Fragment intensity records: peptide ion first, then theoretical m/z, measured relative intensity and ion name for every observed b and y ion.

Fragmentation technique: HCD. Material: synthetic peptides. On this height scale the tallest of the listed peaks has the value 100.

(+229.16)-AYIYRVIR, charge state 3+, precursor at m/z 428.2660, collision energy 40
175.119	84 <y1>
288.203	17 <y2>
301.207	85 <b1>
353.722	4 <y5 2+>
387.271	26 <y3>
410.264	4 <y6 2+>
448.763	24 <b5 2+>
464.271	100 <b2>
491.795	12 <y7 2+>
498.297	4 <b6 2+>
554.839	3 <b7 2+>
577.355	30 <b3>
706.436	2 <y5>
740.418	8 <b4>

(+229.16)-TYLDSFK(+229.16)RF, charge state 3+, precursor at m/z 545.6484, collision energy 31
166.086	1 <y1>
331.218	3 <b1>
413.760	1 <y4 2+>
457.276	100 <y5 2+>
494.281	6 <b2>
514.790	1 <y6 2+>
607.365	4 <b3>
652.864	5 <y8 2+>
657.379	8 <b7 2+>
722.392	65 <b4>
809.424	4 <b5>

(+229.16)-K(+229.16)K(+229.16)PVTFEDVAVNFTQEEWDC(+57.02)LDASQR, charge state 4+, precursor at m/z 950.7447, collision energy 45
175.119	13 <y1>
303.178	3 <y2>
390.210	7 <y3>
414.623	2 <b5 3+>
461.247	29 <y4>
463.646	1 <b6 3+>
472.847	7 <b2 2+>
506.660	3 <b7 3+>
545.002	33 <b8 3+>
570.907	10 <b4 2+>
576.274	8 <y5>
578.025	4 <b9 3+>
587.428	5 <b1>
601.704	3 <b10 3+>
621.431	7 <b5 2+>
689.358	4 <y6>
694.965	4 <b6 2+>
759.487	8 <b7 2+>
817.000	100 <b8 2+>
849.388	14 <y7>
866.534	20 <b9 2+>
902.053	20 <b10 2+>
944.686	3 <b2>
951.587	4 <b11 2+>
964.415	9 <y8>
1008.608	4 <b12 2+>
1150.495	7 <y9>
1279.537	3 <y10>
1408.580	2 <y11>
1632.993	1 <b8>

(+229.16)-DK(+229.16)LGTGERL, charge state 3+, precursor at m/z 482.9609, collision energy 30
132.102	18 <y1>
288.203	52 <y2>
345.197	33 <b1>
351.731	29 <b2 2+>
408.273	42 <b3 2+>
436.784	33 <b4 2+>
474.267	5 <y4>
487.308	32 <b5 2+>
515.818	36 <b6 2+>
551.843	42 <y8 2+>
575.315	3 <y5>
580.340	100 <b7 2+>
632.336	11 <y6>
745.420	6 <y7>

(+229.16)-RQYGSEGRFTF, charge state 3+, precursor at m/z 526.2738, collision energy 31
166.086	100 <y1>
193.639	20 <b1 2+>
257.669	18 <b2 2+>
267.134	34 <y2>
339.200	11 <b3 2+>
367.711	14 <b4 2+>
386.271	25 <b1>
411.227	16 <b5 2+>
475.748	55 <b6 2+>
504.259	20 <b7 2+>
582.310	9 <b8 2+>
627.325	86 <y5>
706.368	7 <b10 2+>
756.367	48 <y6>
843.400	52 <y7>
900.421	70 <y8>
1063.484	25 <y9>
1191.543	11 <y10>

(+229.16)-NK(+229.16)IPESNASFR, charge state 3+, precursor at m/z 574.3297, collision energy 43
175.119	75 <y1>
322.187	10 <y2>
344.213	39 <b1>
351.239	100 <b2 2+>
407.781	51 <b3 2+>
409.219	7 <y3>
456.308	2 <b4 2+>
480.257	9 <y4>
520.829	20 <b5 2+>
564.345	14 <b6 2+>
594.299	5 <y5>
621.366	27 <b7 2+>
656.885	7 <b8 2+>
681.331	27 <y6>
689.388	2 <y10 2+>
700.401	3 <b9 2+>
773.935	6 <b10 2+>
810.374	6 <y7>
814.555	4 <b3>
907.427	47 <y8>
1020.511	4 <y9>

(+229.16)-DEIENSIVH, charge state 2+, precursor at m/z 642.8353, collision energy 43
156.077	100 <y1>
255.145	12 <y2>
345.197	15 <b1>
474.240	47 <b2>
569.304	1 <y5>
587.324	36 <b3>
698.347	2 <y6>
716.366	53 <b4>
830.409	51 <b5>
917.441	36 <b6>
1030.525	2 <b7>

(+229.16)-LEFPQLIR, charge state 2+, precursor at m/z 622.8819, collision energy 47
175.119	70 <y1>
288.203	9 <y2>
343.254	35 <b1>
401.287	6 <y3>
472.297	100 <b2>
529.346	2 <y4>
619.365	88 <b3>
626.398	16 <y5>
716.418	5 <b4>
773.467	15 <y6>
844.477	15 <b5>
902.509	6 <y7>
957.561	2 <b6>

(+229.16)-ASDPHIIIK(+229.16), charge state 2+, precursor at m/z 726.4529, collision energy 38
301.207	10 <b1>
369.193	6 <b5 2+>
376.276	30 <y1>
388.239	8 <b2>
425.735	2 <b6 2+>
426.797	2 <y5 2+>
475.323	4 <y6 2+>
482.277	1 <b7 2+>
489.360	22 <y2>
503.266	100 <b3>
600.319	3 <b4>
602.444	27 <y3>
715.528	15 <y4>
737.378	15 <b5>
850.462	11 <b6>
852.587	3 <y5>
949.640	33 <y6>
963.546	7 <b7>
1076.630	2 <b8>

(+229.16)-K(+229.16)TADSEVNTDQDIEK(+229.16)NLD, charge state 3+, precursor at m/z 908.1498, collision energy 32
294.218	3 <b1 2+>
344.742	4 <b2 2+>
380.260	4 <b3 2+>
437.774	87 <b4 2+>
480.782	1 <y6 2+>
481.290	10 <b5 2+>
545.811	100 <b6 2+>
587.428	10 <b1>
595.345	59 <b7 2+>
652.367	66 <b8 2+>
702.890	21 <b9 2+>
718.430	33 <y4>
760.404	73 <b10 2+>
824.433	19 <b11 2+>
847.472	41 <y5>
874.540	11 <b4>
881.439	4 <y13 2+>
881.947	64 <b12 2+>
938.489	11 <b13 2+>
960.556	29 <y6>
961.572	11 <b5>
1003.010	7 <b14 2+>
1075.583	24 <y7>
1090.615	20 <b6>
1181.639	3 <b15 2+>
1189.683	11 <b7>
1203.642	16 <y8>
1238.660	3 <b16 2+>
1303.726	11 <b8>
1318.669	13 <y9>
1419.716	9 <y10>
1533.759	9 <y11>

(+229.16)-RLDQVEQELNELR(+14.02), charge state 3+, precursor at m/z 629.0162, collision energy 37
189.135	27 <y1>
193.639	3 <b1 2+>
302.219	37 <y2>
307.695	100 <b3 2+>
371.724	24 <b4 2+>
386.271	2 <b1>
421.258	7 <b5 2+>
431.261	3 <y3>
485.780	23 <b6 2+>
545.304	16 <y4>
549.809	12 <b7 2+>
658.388	17 <y5>
670.872	8 <b9 2+>
727.894	10 <b10 2+>
742.441	5 <b4>
787.431	11 <y6>
792.415	8 <b11 2+>
841.509	2 <b5>
848.957	2 <b12 2+>
915.489	11 <y7>
970.552	4 <b6>
1044.532	8 <y8>
1098.610	1 <b7>
1143.600	2 <y9>
1271.659	5 <y10>

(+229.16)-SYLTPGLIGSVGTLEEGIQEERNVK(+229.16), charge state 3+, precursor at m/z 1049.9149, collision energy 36
317.202	19 <b1>
373.248	11 <y4 2+>
376.276	28 <y1>
437.769	11 <y5 2+>
475.344	8 <y2>
480.266	42 <b2>
589.387	6 <y3>
593.350	61 <b3>
651.372	31 <y9 2+>
694.397	100 <b4>
715.894	14 <y10 2+>
745.488	6 <y4>
780.415	6 <y11 2+>
836.957	6 <y12 2+>
848.472	22 <b6>
874.531	6 <y5>
887.481	3 <y13 2+>
915.992	17 <y14 2+>
961.556	31 <b7>
965.526	6 <y15 2+>
1003.573	6 <y6>
1037.552	28 <y17 2+>
1074.640	19 <b8>
1094.095	22 <y18 2+>
1131.661	11 <b9>
1150.637	6 <y19 2+>
1179.147	8 <y20 2+>
1218.693	11 <b10>
1227.674	78 <y21 2+>
1278.198	14 <y22 2+>
1301.737	17 <y9>
1317.762	6 <b11>
1334.740	8 <y23 2+>
1374.783	3 <b12>
1430.780	8 <y10>
1559.823	8 <y11>
1672.907	6 <y12>
1830.976	8 <y14>

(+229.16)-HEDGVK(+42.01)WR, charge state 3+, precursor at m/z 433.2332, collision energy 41
175.119	86 <y1>
184.118	32 <b1 2+>
248.639	13 <b2 2+>
266.156	4 <y3 2+>
306.153	31 <b3 2+>
334.664	17 <b4 2+>
361.198	64 <y2>
367.229	100 <b1>
496.272	17 <b2>
531.304	69 <y3>
611.299	32 <b3>
630.372	10 <y4>
668.320	26 <b4>
687.394	25 <y5>
767.389	4 <b5>
802.421	7 <y6>